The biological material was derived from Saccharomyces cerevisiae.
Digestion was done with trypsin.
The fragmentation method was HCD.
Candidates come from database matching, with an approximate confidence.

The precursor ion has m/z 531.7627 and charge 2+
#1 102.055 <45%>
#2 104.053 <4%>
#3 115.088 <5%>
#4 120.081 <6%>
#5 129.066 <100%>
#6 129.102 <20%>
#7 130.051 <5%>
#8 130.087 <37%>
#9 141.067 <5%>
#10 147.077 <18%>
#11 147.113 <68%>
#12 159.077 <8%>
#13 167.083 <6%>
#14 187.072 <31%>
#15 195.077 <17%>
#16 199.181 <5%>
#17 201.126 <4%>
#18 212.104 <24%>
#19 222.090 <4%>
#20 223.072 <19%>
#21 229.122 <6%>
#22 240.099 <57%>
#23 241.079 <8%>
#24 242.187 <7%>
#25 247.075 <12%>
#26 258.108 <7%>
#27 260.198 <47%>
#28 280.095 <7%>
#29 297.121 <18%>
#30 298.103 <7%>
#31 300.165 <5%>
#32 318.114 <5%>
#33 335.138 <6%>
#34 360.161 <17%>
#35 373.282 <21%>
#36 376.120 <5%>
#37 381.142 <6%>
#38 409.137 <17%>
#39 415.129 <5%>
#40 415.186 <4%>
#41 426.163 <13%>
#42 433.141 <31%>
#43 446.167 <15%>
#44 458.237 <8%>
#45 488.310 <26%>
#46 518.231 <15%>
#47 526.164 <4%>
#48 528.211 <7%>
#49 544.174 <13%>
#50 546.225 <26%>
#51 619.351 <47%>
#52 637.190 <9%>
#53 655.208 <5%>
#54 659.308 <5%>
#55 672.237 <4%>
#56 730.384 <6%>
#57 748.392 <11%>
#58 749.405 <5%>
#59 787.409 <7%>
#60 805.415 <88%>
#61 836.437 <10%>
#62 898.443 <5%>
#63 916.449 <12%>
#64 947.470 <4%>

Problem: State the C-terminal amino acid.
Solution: K (lysine).

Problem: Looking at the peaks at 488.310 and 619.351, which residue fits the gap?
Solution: They sit 131.041 apart, and that matches methionine (M) (residue mass 131.040).

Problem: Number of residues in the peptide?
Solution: Residues: 9.

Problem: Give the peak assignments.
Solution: a(1)+ = 102.06 | immonium M = 104.05 | y(1)-H2O+ = 129.10 | y(1)-NH3+ = 130.09 | y(1)+ = 147.11 | int(GE-CO) = 159.08 | int(GE) = 187.07 | b(2)-H2O+ = 240.10 | y(2)-H2O+ = 242.19 | int(MD) = 247.08 | b(2)+ = 258.11 | y(2)+ = 260.20 | b(3)-H2O+ = 297.12 | b(3)-NH3+ = 298.10 | int(GEM) = 318.11 | int(MDI) = 360.16 | y(3)+ = 373.28 | int(EMD) = 376.12 | b(4)-H2O+ = 426.16 | int(GEMD) = 433.14 | y(8)-H2O++ = 458.24 | y(4)+ = 488.31 | y(5)+ = 619.35 | b(6)-H2O+ = 672.24 | y(6)-H2O+ = 730.38 | y(6)+ = 748.39 | y(7)-H2O+ = 787.41 | y(7)+ = 805.42 | y(8)-NH3+ = 916.45

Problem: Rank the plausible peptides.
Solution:
#1 EQGEMDIIK: confident

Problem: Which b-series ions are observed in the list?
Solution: b2.

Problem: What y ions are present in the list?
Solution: y1, y2, y3, y4, y5, y6 and y7.

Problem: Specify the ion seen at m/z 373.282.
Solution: Peak m/z 373.282 -> y(3)+: the last 3 residues (IIK), charge 1+.